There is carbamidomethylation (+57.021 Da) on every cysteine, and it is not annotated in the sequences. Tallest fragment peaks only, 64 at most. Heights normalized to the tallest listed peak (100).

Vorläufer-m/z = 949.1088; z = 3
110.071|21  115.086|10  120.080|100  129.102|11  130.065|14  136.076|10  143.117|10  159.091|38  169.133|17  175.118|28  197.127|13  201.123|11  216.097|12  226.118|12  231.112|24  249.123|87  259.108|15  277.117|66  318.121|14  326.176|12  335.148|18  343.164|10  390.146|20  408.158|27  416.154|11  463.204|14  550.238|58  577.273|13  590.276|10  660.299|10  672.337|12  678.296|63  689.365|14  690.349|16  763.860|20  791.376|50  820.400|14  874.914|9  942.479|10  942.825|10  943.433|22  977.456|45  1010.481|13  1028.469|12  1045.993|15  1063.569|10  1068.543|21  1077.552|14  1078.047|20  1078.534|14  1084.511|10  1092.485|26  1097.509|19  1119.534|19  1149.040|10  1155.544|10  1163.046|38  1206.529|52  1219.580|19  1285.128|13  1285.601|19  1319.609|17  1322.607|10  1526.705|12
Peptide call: EFMLSFARDPQGFINDWLQSQCR (high, 99%)
Modifications: only the fixed ones; Elemental formula: C126H185N35O37S2; Monoisotopic mass: 2844.3112 Da; Cleavages seen: 18 of 22; Protein's organism: Homo sapiens; Precursor neutral mass: 2844.305 Da; Residues the ladder does not order: E1-F2, R8-D9, P10-Q11, G12-F13
Peaks accounted for: F immonium at 120.080, a(2) at 249.123, b(2) at 277.117, y(5) at 678.296, y(4) at 550.238, y(9) at 1206.529, y(6) at 791.376, y(7) at 977.456, y(19)++ at 1163.046, W immonium at 159.091, y(1) at 175.118, b(3) at 408.158, y(8) at 1092.485, prec-NH3+++ at 943.433, b(13)++ at 763.860, b(3)-H2O at 390.146, b(9) at 1097.509, y(20)++ at 1219.580, y(18)++ at 1119.534, y(2) at 335.148, y(10) at 1319.609, b(2)-H2O at 259.108, y(17)++ at 1045.993, b(14)++ at 820.400, y(3) at 463.204, y(2)-NH3 at 318.121, y(16)++ at 1010.481, int(QS) at 216.097, int(PQ) at 226.118, b(13) at 1526.705, int(LS) at 201.123, int(NDW) at 416.154, b(18)++ at 1084.511, b(11) at 1322.607, y(10)++ at 660.299, y(14)++ at 874.914

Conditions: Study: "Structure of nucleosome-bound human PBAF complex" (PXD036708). organism=Homo sapiens. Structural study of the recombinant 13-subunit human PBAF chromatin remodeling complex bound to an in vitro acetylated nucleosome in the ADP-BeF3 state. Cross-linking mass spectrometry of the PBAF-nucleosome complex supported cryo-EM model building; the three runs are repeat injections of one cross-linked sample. Proteins were subjected to digestion with trypsin. Instrument: Q Exactive (fragmentation by HCD).